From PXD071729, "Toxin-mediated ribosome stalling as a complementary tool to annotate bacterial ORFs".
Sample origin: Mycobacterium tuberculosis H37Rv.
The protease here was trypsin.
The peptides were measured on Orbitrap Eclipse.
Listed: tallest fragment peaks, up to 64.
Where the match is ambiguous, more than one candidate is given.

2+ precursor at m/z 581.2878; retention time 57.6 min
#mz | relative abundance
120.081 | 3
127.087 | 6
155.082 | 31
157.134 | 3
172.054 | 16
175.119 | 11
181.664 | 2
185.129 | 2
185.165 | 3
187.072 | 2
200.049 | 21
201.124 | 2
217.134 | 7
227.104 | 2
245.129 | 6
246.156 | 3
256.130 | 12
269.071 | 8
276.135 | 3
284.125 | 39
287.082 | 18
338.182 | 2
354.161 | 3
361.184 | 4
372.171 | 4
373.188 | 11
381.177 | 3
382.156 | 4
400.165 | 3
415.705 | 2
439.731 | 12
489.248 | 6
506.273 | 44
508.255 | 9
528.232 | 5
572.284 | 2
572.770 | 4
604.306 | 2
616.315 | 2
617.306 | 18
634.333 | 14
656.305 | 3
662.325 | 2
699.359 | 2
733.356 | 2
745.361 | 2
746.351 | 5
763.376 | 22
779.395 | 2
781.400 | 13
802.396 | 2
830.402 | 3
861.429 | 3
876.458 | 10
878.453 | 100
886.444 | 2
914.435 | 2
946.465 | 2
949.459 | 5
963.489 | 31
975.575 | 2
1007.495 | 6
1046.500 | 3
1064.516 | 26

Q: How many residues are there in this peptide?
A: It contains 10 residues.

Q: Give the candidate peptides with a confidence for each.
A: PGEPFQPYAR (99%)

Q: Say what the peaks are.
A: imm. F at 120.08 | a2+ at 127.09 | b2+ at 155.08 | y1+ at 175.12 | int GE at 187.07 | int PF-CO at 217.13 | int EP at 227.10 | int PF at 245.13 | y2+ at 246.16 | a3+ at 256.13 | int FQ at 276.14 | b3+ at 284.13 | int PFQ at 373.19 | b4+ at 381.18 | y7++ at 439.73 | y4-NH3+ at 489.25 | y4+ at 506.27 | p-H2O++ at 572.28 | p-NH3++ at 572.77 | y5-NH3+ at 617.31 | y5+ at 634.33 | b6+ at 656.31 | y6+ at 781.40 | y7-NH3+ at 861.43 | y7+ at 878.45 | y8+ at 1007.50 | y9-H2O+ at 1046.50 | y9+ at 1064.52

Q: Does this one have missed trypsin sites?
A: It has none.